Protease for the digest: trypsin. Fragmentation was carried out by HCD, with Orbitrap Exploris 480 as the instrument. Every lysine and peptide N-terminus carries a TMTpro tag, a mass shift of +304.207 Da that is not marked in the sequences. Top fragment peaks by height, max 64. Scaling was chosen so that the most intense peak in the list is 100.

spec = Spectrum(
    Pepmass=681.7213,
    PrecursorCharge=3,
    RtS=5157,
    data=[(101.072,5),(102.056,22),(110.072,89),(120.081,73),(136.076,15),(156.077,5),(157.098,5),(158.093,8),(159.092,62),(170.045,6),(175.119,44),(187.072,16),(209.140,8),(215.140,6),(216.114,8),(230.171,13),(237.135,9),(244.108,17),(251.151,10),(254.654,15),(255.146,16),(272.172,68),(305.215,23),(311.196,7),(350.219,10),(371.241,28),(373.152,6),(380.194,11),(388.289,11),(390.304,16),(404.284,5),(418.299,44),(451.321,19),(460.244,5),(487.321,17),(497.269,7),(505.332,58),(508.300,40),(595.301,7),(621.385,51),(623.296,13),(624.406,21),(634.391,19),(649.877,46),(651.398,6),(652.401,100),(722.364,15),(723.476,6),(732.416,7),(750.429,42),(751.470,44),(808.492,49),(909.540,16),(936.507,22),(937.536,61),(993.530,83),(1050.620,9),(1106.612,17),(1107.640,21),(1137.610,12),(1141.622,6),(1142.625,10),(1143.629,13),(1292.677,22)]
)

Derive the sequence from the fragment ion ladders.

At charge 3+, a precursor m/z of 681.7213 gives a neutral mass of 2042.142 Da.

y series, reading in from the C-terminus, initial value water plus a proton (19.018):
y1 175.119: +156.101 = R
y2 272.172: +97.053 = P
y3 371.241: +99.069 = V
y4 508.300: +137.059 = H
y5 621.385: +113.085 = L/I
y6 750.429: +129.044 = E
y7 936.507: +186.078 = W
y8 993.530: +57.023 = G
y9 1106.612: +113.082 = L/I
y 1292.677: +186.065 = a gap consistent with W, or A + D, or E + G
The gap from the last y ion to the whole peptide (MH+) is 750.47, which corresponds to a gap (residues unknown)

b ladder from the N-terminus, baseline proton = 1.007:
b1 418.299: +417.292 = L/I with the terminal +304.21
b2 505.332: +87.033 = S
b3 652.401: +147.069 = F
b4 751.470: +99.069 = V
b5 808.492: +57.022 = G
b6 937.536: +129.044 = E
b7 1050.620: +113.084 = L/I
b8 1107.640: +57.020 = G

Assigned peptide LSFVGELGWELHVPR, theoretical mass 2042.127 Da. Telling L from I takes more than these masses.

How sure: 99%
Ion assignments:
immonium E 102.056
immonium H 110.072
immonium F 120.081
internal-VG 157.098
y1-NH3 158.093
immonium W 159.092
y1 175.119
internal-GE 187.072
internal-HV-CO 209.140
internal-GW-CO 216.114
internal-HV 237.135
internal-GW 244.108
internal-LH 251.151
y4++ 254.654
y2-NH3 255.146
y2 272.172
tag ion 305.215
y5++ 311.196
internal-LHV 350.219
y3 371.241
internal-GWE 373.152
internal-ELH 380.194
a1 390.304
b1 418.299
y7-NH3++ 460.244
b2-H2O 487.321
y8++ 497.269
b2 505.332
y4 508.300
y5 621.385
a3 624.406
b3-H2O 634.391
b3 652.401
a4 723.476
y6-H2O 732.416
y6 750.429
b4 751.470
b5 808.492
a6 909.540
y7 936.507
b6 937.536
y8 993.530
b7 1050.620
y9 1106.612
b8 1107.640
y11 1292.677